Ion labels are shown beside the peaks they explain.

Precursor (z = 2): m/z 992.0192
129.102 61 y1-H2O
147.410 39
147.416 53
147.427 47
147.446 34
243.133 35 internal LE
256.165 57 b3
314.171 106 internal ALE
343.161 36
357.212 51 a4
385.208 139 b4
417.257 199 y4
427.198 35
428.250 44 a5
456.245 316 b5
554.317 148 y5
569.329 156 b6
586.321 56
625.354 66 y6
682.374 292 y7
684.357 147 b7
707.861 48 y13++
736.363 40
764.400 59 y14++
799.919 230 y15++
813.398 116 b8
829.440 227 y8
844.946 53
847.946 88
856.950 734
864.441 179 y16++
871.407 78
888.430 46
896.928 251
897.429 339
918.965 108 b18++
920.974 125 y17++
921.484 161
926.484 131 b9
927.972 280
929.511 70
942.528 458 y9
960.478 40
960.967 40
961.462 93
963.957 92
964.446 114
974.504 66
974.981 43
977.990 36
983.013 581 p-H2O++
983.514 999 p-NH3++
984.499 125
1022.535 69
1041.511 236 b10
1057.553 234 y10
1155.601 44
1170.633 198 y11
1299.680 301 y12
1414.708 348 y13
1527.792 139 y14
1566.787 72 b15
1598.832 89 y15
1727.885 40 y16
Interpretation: AALEAIDELDLFGAHGGRK
P(correct): 0.99
Chemical formula: C87H139N25O28
Precursor mass error: +0.9 ppm
Intensity explained: 68%
Stretches of unproven order: G16-R18

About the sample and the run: Sample details: run type: standard. Tandem mass spectra were obtained by HCD. No biological sample was used; the peptides were synthesised.